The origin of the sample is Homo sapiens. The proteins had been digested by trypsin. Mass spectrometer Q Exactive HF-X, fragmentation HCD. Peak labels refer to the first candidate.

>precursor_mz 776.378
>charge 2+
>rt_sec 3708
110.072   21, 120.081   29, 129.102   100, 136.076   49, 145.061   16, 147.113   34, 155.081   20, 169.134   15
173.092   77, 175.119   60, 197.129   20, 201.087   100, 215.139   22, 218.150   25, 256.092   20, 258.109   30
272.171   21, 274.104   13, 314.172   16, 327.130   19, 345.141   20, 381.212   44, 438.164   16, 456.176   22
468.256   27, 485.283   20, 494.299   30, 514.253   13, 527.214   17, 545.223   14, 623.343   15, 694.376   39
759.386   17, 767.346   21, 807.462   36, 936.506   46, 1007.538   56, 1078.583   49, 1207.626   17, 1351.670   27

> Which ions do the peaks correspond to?
147.113  y1
218.150  y2
381.212  y3
494.299  y4
623.343  y5
694.376  y6
807.462  y7
936.506  y8
1007.538  y9
1078.583  y10
1207.626  y11
1351.670  y13
201.087  b2
258.109  b3
345.141  b4
545.223  b6
129.102  y1-H2O
327.130  b4-H2O
456.176  b5-H2O
527.214  b6-H2O
173.092  a2
145.061  int. GS
256.092  int. EGS-H2O
274.104  int. EGS
314.172  int. AEL
136.076  imm(Y)

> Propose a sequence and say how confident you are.
AEGSEAAELAEIYAK - almost certain, 99%

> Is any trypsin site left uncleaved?
No.

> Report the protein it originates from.
ATP-binding cassette sub-family F member 3 (ABCF3, Q9NUQ8), residues 280 to 294.